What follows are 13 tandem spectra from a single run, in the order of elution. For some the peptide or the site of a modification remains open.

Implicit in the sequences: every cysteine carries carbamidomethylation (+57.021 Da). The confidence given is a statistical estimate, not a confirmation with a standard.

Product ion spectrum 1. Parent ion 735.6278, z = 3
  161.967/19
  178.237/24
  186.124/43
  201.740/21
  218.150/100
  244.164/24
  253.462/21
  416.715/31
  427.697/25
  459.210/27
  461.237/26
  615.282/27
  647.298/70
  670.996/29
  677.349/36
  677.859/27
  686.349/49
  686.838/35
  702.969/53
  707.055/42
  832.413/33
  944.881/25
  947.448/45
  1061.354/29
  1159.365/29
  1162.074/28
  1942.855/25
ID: KGTGDCS[Phospho]DEEVDGKADGADAK
Match probability: 0.60
Not ruled out: KGT[Phospho]GDCSDEEVDGKADGADAK (confidence 0.30)
Protein match: Myosin-9 (Myh9, Q8VDD5)
Peaks accounted for for the first candidate:
186.124  b2
218.150  y2
416.715  y9^2
461.237  y5
647.298  y7
702.969  prec-98^3
832.413  y9
947.448  y10
1159.365  b10

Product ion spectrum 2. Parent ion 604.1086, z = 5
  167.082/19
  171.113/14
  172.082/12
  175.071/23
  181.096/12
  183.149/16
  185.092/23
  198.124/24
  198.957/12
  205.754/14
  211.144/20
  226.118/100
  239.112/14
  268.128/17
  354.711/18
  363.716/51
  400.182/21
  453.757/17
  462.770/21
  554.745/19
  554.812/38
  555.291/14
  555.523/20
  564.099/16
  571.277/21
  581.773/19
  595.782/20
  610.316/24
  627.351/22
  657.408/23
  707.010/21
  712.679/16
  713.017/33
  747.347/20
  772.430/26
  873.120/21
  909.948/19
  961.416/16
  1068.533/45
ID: SSPQPLVATPSQHHHQQQQQQQQQIK
Match probability: 0.60
Peaks accounted for:
175.071  b2
400.182  b4
610.316  b6
627.351  y5-17
712.679  y17^3
713.017  y17^3 13C
772.430  y6
873.120  y22^3
1068.533  y17^2

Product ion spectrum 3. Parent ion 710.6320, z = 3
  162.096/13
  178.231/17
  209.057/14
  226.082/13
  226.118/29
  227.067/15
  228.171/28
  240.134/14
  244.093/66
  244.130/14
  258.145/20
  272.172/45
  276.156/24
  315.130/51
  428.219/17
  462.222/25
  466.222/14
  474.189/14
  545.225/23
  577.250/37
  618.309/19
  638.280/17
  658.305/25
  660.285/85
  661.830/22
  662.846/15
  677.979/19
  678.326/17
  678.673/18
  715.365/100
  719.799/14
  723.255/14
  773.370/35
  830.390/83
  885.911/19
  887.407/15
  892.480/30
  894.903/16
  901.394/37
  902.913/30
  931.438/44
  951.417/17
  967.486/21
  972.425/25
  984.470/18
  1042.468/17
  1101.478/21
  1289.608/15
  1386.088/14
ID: DQALKDDDAETGLT[Phospho]DGEEK
Match probability: 0.99
Mass error: +2.6 ppm | Matched intensity: 51% | Protein match: Synaptotagmin-1 (Syt1, P46096)
Peaks accounted for:
226.082  b2-18
227.067  b2-17
244.093  b2
244.130  internal-KD
258.145  y2-18
276.156  y2
315.130  b3
428.219  b4
462.222  y4
466.222  y9-98^2
474.189  internal-KDDD
577.250  y5
660.285  y6-98
677.979  prec-98^3
773.370  y7-98
830.390  y8-98
894.903  y17-98^2
901.394  b8
931.438  y9-98
972.425  b9
1101.478  b10

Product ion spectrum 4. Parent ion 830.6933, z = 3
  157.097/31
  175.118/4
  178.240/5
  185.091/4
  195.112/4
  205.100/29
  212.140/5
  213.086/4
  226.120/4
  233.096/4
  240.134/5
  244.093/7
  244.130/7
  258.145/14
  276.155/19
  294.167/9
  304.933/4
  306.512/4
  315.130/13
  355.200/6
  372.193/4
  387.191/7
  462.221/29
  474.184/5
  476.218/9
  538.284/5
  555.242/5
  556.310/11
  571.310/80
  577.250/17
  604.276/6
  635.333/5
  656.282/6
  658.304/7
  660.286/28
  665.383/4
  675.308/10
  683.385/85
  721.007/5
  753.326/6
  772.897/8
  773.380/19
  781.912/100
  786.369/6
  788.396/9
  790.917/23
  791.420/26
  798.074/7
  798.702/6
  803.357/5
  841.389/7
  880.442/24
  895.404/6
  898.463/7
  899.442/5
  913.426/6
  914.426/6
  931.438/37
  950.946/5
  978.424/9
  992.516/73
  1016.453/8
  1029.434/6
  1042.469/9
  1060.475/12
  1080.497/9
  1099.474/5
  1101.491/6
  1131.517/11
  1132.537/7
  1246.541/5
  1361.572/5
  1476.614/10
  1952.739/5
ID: TMKDQALKDDDAETGLT[Phospho]DGEEK
Match probability: 0.90
Not ruled out: TMKDQALKDDDAET[Phospho]GLTDGEEK (confidence 0.10)
Mass error: +2.6 ppm | Matched intensity: 32% | Protein match: Synaptotagmin-1 (Syt1, P46096)
Peaks accounted for for the first candidate:
205.100  a2
233.096  b2
258.145  y2-18
276.155  y2
315.130  internal-DQA
387.191  y3-18
462.221  y4
474.184  internal-KDDD
476.218  b4
577.250  y5
604.276  b5
658.304  b12-17^2
660.286  y6-98
675.308  b6
753.326  y20^3
773.380  y7-98
788.396  b7
931.438  y9-98
1016.453  y19-98^2
1060.475  y10-98
1080.497  y20-98^2
1131.517  y11-98
1246.541  y12-98
1361.572  y13-98
1476.614  y14-98

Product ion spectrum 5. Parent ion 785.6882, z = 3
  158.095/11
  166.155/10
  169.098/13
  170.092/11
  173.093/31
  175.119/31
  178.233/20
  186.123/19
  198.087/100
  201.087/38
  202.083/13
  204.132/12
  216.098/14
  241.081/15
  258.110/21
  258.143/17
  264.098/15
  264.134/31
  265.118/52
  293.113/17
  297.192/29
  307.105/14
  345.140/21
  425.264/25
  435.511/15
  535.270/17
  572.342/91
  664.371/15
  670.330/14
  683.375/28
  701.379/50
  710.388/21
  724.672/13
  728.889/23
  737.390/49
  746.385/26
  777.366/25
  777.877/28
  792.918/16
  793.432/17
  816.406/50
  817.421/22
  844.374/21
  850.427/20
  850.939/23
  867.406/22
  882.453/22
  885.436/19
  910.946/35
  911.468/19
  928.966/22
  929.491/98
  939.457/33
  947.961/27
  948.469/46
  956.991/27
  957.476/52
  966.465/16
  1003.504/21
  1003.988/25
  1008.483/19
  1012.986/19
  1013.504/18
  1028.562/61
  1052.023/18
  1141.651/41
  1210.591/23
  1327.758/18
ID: GSAEGS[Phospho]SDEEGKLVIDEPAKEK
Match probability: 0.55
Not ruled out: GSAEGSS[Phospho]DEEGKLVIDEPAKEK (confidence 0.35)
Protein match: Hepatoma-derived growth factor (Hdgf, P51859)
Peaks accounted for for the first candidate:
198.087  b3-18
216.098  b3
258.110  internal-AEG
258.143  y2-18
297.192  internal-PAK
345.140  b4
572.342  y5
683.375  y6-18
701.379  y6
792.918  y14^2
816.406  y7
850.427  y15^2
885.436  y16-17^2
911.468  y8-18
929.491  y8
956.991  y18-98^2
1028.562  y9
1141.651  y10

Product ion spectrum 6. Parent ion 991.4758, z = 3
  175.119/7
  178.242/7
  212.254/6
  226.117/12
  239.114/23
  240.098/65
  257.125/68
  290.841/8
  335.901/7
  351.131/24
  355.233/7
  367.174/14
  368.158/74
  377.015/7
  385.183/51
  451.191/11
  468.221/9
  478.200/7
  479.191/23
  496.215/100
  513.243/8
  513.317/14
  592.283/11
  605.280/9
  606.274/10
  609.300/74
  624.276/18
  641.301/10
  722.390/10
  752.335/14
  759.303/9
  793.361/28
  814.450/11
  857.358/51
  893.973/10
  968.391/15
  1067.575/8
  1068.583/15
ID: [Gln->pyro-Glu]-QQQQLLIQQQQQQQQQQPQQNHM[Oxidation]S
Match probability: 0.90
Mass error: +3.4 ppm | Matched intensity: 74% | Protein match: Protein lin-7 homolog A (Lin7a, Q8JZS0)
Peaks accounted for:
226.117  internal-QP
240.098  b2
257.125  internal-QQ
351.131  b3-17
355.233  internal-QLL
368.158  b3
385.183  internal-QQQ
468.221  a4
478.200  b4-18
479.191  b4-17
496.215  b4
513.243  internal-QQQQ
605.280  internal-PQQNH
609.300  b5
722.390  b6
793.361  y7-64
857.358  y7
968.391  y8-17

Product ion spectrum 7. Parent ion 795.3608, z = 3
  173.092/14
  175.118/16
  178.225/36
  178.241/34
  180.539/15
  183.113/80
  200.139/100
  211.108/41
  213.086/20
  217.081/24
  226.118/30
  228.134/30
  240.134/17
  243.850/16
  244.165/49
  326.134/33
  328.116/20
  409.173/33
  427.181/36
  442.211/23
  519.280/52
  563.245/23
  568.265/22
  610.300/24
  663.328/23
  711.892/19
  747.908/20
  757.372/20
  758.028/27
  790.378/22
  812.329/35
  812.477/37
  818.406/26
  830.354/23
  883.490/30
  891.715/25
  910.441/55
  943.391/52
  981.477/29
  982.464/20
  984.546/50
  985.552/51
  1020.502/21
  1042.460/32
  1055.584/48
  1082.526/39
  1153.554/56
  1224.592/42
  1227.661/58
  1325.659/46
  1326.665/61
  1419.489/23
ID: [Gln->pyro-Glu]-QVDTEEAGM[Oxidation]VTAATASNVKAS[Phospho]PK
Match probability: 0.98
Mass error: -0.4 ppm | Matched intensity: 50% | Protein match: PC4 and SFRS1-interacting protein (Psip1, Q99JF8)
Peaks accounted for:
173.092  internal-TA
183.113  a2
200.139  internal-KA
211.108  b2
217.081  internal-DT
244.165  y2
326.134  b3
409.173  b4-18
427.181  b4
610.300  y5
663.328  y13^2
910.441  y8
981.477  y9
984.546  y10-98
985.552  y10-98 13C
1055.584  y11-98
1082.526  y10
1153.554  y11
1224.592  y12
1227.661  y13-98

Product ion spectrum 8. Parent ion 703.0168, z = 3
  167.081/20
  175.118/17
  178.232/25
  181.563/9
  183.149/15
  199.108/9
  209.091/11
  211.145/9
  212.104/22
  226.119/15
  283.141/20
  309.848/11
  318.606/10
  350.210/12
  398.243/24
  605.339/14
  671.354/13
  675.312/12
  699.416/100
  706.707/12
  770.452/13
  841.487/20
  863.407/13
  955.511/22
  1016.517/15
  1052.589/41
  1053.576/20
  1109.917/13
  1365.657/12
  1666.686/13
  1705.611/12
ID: AAS[Phospho]LNYLNQPNAAPLQVSR
Match probability: 0.60
Not ruled out: AASLNY[Phospho]LNQPNAAPLQVSR (confidence 0.30)
Protein match: Kinesin light chain 4 (Klc4, Q9DBS5)
Peaks accounted for for the first candidate:
175.118  y1
212.104  b3-98
283.141  internal-PNA
350.210  y6^2
699.416  y6
770.452  y7
841.487  y8
1052.589  y10

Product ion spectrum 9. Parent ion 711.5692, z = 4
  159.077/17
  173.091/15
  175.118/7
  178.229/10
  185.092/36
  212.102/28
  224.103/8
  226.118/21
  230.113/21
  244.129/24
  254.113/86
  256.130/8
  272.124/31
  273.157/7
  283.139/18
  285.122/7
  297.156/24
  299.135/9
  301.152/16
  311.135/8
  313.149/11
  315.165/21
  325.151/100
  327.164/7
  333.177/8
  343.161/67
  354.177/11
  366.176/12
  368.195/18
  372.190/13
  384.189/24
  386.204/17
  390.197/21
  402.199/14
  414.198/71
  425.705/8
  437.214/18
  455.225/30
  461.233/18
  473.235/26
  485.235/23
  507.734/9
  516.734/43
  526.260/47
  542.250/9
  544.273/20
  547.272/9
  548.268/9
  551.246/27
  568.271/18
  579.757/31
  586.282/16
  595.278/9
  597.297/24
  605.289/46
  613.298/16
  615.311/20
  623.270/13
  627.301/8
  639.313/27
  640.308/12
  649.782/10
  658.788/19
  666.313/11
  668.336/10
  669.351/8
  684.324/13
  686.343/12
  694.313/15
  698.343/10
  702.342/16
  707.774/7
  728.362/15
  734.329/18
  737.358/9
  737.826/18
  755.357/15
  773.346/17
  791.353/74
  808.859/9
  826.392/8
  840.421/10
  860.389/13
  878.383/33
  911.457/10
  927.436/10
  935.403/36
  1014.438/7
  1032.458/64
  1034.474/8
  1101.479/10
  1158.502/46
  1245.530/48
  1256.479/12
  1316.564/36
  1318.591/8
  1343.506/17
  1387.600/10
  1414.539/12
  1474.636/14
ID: [Acetyl]-AASAAATAAASAATAASAASGS[Phospho]PGSGEGSAGGEK
Match probability: 0.90
Mass error: +7.8 ppm | Matched intensity: 68% | Protein match: Transcription intermediary factor 1-beta (Trim28, Q62318)
Peaks accounted for:
159.077  internal-AS
173.091  internal-AT
185.092  b2
212.102  internal-ASA-18
230.113  internal-ASA
244.129  a3
254.113  b3-18
272.124  b3
299.135  internal-PGSG
301.152  internal-ASAA
315.165  y3-18
325.151  b4-18
333.177  y3
343.161  b4
372.190  y4-18
386.204  a5
390.197  y4
414.198  b5
461.233  y5
485.235  b6
516.734  y12^2
548.268  y6
551.246  y13-98^2
568.271  b7-18
579.757  y14-98^2
586.282  b7
605.289  y7
623.270  y15-98^2
639.313  b8-18
658.788  y16-98^2
694.313  y17-98^2
707.774  y16^2
728.362  b9
734.329  y8
737.826  y18-98^2
773.346  y9-18
791.353  y9
808.859  y20-98^2
878.383  y10
935.403  y11
1014.438  y12-18
1032.458  y12
1101.479  y13-98
1158.502  y14-98
1245.530  y15-98
1256.479  y14
1316.564  y16-98
1343.506  y15
1387.600  y17-98
1414.539  y16
1474.636  y18-98

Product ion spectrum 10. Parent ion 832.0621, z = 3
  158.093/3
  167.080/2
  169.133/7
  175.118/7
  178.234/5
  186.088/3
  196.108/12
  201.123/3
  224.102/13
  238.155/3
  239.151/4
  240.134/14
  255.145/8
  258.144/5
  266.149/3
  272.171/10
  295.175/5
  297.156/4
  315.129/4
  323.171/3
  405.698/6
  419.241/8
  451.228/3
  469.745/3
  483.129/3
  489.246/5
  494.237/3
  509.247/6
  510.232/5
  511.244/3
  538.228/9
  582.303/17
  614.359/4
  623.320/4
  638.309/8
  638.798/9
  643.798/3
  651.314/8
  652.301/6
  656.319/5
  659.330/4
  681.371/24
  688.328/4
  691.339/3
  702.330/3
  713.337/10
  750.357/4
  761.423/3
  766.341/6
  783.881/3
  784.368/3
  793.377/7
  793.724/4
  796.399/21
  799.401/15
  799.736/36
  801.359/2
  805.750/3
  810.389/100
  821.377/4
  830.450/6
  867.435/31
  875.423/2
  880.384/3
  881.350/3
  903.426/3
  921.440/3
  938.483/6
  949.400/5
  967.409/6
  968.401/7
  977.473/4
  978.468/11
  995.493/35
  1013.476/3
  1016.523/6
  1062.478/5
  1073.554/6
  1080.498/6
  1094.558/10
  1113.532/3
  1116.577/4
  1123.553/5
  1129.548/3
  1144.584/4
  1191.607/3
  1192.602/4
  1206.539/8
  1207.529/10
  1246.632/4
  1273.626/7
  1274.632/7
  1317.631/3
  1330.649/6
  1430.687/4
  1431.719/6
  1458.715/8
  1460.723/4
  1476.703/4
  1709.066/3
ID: GLSLSRFS[Phospho]WGAEGQKPGFGYGGR
Match probability: 0.98
Mass error: +2.2 ppm | Matched intensity: 39%
Peaks accounted for:
158.093  y1-17
175.118  y1
240.134  b3-18
258.144  b3
315.129  internal-EGQ
405.698  y8^2
469.745  y9^2
509.247  y5
614.359  b6
656.319  y6
713.337  y7
761.423  b7
783.881  y15^2
799.401  prec-98^3
799.736  prec-98^3 13C
810.389  y8
830.450  b8-98
938.483  y9
1016.523  b9-98
1062.478  y19^2
1073.554  b10-98
1113.532  y21-98^2
1123.553  y11
1144.584  b11-98
1273.626  b12-98
1274.632  b12-98 13C
1330.649  b13-98
1458.715  b14-98

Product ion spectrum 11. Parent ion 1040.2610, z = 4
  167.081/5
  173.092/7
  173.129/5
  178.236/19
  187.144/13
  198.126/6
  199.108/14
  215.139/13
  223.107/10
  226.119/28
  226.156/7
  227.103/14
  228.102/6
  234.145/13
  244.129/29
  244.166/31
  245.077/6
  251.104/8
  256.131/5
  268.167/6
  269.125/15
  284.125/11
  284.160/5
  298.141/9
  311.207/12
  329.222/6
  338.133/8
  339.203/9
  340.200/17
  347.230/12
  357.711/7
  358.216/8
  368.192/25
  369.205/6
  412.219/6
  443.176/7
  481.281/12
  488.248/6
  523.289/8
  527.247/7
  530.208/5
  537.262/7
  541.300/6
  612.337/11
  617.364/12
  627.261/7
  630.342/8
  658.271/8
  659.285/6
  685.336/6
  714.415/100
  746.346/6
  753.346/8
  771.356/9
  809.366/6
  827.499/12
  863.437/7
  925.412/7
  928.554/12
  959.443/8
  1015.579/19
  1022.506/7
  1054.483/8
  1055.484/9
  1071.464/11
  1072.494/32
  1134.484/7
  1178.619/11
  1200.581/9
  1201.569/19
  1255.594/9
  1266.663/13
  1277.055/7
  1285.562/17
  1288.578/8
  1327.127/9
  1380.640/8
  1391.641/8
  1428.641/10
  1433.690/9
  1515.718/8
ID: AATITGTLSRIS[Phospho]LNDDEEEKGTNPEGLSYSTLPGNVISK
Match probability: 0.15
Not ruled out: AATITGTLSRISLNDDEEEKGTNPEGLS[Phospho]YSTLPGNVISK (confidence 0.10); AATITGTLS[Phospho]RISLNDDEEEKGTNPEGLSYSTLPGNVISK (confidence 0.10); AATITGT[Phospho]LSRISLNDDEEEKGTNPEGLSYSTLPGNVISK (confidence 0.05)
Peaks accounted for for the first candidate:
215.139  y4-17^2
226.119  b3-18
234.145  y2
244.129  b3
268.167  internal-LPG
269.125  internal-PGN
284.125  internal-PEG
329.222  y3-18
338.133  internal-SYS
339.203  b4-18
347.230  y3
357.711  y7^2
368.192  internal-PGNV
481.281  internal-PGNVI
617.364  y6
714.415  y7
827.499  y8
928.554  y9
1015.579  y10
1022.506  y38^4

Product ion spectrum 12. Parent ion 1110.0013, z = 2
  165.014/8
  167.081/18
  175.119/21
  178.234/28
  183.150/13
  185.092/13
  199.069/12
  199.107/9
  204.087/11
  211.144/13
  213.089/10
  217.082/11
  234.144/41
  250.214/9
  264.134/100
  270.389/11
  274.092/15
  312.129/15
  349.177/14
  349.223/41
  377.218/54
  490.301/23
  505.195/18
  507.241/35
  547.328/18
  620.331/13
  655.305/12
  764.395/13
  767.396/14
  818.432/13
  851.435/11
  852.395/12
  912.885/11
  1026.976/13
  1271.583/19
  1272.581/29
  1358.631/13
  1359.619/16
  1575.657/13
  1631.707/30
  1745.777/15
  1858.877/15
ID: S[Phospho]PPLLGSESPYEDFLSADSK
Match probability: 0.90
Mass error: +7.3 ppm | Matched intensity: 59% | Protein match: Microtubule-associated protein 1B (Map1b, P14873)
Peaks accounted for:
167.081  b2-98
183.150  internal-PL-28
185.092  internal-SP
211.144  internal-PL
217.082  internal-SE
234.144  y2
264.134  b3-98
349.177  y3
377.218  b4-98
490.301  b5-98
505.195  internal-PYED
507.241  y5
547.328  b6-98
620.331  y6
767.396  y7
1271.583  y11
1272.581  y11 13C
1358.631  y12
1631.707  y15

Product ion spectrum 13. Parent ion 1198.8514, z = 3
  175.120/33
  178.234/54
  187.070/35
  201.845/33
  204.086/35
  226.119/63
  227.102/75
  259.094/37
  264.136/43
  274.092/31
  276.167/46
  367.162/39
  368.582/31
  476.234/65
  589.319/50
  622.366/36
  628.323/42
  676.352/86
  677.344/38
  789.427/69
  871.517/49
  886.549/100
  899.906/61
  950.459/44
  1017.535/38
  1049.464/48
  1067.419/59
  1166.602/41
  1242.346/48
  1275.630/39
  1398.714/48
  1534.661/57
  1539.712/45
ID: GPENPQVEVLS[Phospho]EEEGEEEEEEEDILSLAEEK
Match probability: 0.60
Peaks accounted for:
476.234  y4
589.319  y5
676.352  y6
789.427  y7
950.459  b9
1017.535  y9
1275.630  y11

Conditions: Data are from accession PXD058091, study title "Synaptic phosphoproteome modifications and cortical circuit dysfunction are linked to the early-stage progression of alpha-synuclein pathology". Biological source: Mus musculus. Conditions of this sample: strain: C57; material: sensorimotor cortex homogenate; treatment: alpha-synuclein preformed fibrils; time: 3 months post-injection; extract: phosphopeptide enrichment (PolyMAC). Digestion enzyme: trypsin. Which instrument and fragmentation? Orbitrap Fusion Lumos and HCD.